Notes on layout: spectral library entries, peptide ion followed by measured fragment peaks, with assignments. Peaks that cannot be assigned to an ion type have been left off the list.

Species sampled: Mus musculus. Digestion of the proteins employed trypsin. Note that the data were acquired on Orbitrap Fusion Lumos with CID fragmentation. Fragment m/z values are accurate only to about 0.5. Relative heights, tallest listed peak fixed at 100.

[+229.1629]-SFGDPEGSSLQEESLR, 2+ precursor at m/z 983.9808
374.9=2 = y3+
464.1=2 = b2+
521.3=3 = b3+
636.3=77 = b4+
637.2=2 = b4+ isotope
862.2=5 = b6+
874.3=2 = y7+
974.8=5 = prec-H2O++
1006.3=1 = b8+
1105.2=10 = y10+
1206.3=2 = b10+
1313.3=3 = y12-H2O+
1314.1=2 = y12-H2O+ isotope
1331.5=100 = y12+
1463.3=2 = b12+
1592.4=4 = b13+
1650.7=3 = y15+
Est. probability: 99%